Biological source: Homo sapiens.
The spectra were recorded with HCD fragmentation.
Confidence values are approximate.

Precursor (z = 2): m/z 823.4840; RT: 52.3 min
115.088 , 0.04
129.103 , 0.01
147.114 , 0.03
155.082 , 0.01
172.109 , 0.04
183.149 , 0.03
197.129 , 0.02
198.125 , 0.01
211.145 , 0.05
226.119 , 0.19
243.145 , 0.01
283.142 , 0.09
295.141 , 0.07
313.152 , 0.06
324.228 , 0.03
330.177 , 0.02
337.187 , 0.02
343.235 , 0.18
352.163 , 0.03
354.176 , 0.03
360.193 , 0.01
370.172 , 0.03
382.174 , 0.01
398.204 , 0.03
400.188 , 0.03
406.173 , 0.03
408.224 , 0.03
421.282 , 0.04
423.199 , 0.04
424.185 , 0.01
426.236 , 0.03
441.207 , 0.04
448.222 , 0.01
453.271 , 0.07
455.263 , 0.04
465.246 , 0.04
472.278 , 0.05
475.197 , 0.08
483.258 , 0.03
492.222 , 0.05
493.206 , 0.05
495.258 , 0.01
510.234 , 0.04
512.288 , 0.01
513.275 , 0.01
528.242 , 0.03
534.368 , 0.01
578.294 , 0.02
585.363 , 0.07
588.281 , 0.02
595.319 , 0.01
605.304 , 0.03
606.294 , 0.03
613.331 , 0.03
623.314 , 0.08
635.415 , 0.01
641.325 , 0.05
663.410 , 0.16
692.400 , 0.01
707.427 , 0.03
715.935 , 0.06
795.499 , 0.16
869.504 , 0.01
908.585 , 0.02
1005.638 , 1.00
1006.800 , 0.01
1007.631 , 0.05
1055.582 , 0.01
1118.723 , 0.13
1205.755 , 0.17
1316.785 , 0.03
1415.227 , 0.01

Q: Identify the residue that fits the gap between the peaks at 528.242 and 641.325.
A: The two peaks differ by 113.083; this matches leucine or isoleucine (L/I), residue mass 113.084.

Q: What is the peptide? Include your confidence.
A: SAGPQSLPLPILEPVK, near certain

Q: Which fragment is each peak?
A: 129.103 y1-H2O; 147.114 y1; 155.082 internal GP; 183.149 internal LP-CO; 197.129 internal PV; 198.125 internal PQ-CO; 211.145 internal LP; 226.119 internal PQ; 283.142 internal GPQ; 295.141 b4-H2O; 313.152 b4; 324.228 internal LPL; 343.235 y3; 354.176 internal AGPQ; 370.172 internal GPQS; 421.282 internal LPLP; 423.199 b5-H2O; 424.185 b5-NH3; 426.236 internal PQSL; 441.207 b5; 453.271 internal PILE; 472.278 y4; 510.234 b6-H2O; 528.242 b6; 534.368 internal PLPIL; 585.363 y5; 613.331 a7; 623.314 b7-H2O; 641.325 b7; 663.410 internal PLPILE; 707.427 y13-NH3^2; 715.935 y13^2; 795.499 y7; 908.585 y8; 1005.638 y9; 1118.723 y10; 1205.755 y11; 1316.785 y12-NH3

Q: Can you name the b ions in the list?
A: b4, b5, b6 and b7.

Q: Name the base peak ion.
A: m/z 1005.638 is due to y9, that is, the last 9 residues (PLPILEPVK), charge 1+.

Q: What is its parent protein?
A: TIR domain-containing adapter molecule 1 (TICAM1, Q8IUC6), residues 308 to 323.

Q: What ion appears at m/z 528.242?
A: The peak at m/z 528.242 is b6: the first 6 residues (SAGPQS), charge 1+.